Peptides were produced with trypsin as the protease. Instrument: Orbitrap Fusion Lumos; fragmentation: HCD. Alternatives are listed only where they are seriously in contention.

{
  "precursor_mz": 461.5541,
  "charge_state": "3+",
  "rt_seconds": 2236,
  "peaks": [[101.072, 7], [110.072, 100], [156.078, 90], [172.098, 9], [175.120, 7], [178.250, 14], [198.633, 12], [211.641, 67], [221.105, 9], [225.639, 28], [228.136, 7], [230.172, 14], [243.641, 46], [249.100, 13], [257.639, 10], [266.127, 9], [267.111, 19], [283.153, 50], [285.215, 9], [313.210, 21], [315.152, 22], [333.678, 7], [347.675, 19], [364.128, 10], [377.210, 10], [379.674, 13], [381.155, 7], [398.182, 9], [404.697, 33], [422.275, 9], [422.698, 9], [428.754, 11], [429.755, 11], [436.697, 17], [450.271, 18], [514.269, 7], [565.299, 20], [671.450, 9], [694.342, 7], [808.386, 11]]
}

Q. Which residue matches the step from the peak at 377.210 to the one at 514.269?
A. The difference is 137.059, which corresponds to histidine (H), residue mass 137.059.

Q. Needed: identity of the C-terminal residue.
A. H = histidine.

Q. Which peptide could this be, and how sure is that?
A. (tmt)-M(ox)HDENLNQH (0.98)

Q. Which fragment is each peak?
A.
Imm-Q 101.072
Imm-H 110.072
y1+ 156.078
whole tag 230.172
b2++ 257.639
y2-H2O+ 266.127
y2-NH3+ 267.111
b3++ 315.152
b1+ 377.210
b4++ 379.674
y3-NH3+ 381.155
y3+ 398.182
b5++ 436.697
b2-CH4SO+ 450.271
b2+ 514.269
b3-CH4SO+ 565.299
b4-CH4SO+ 694.342
b5-CH4SO+ 808.386

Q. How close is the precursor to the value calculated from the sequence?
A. The theoretical m/z is 461.5489, which gives an error of +11.4 ppm.

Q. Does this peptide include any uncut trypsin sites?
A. No missed cleavages.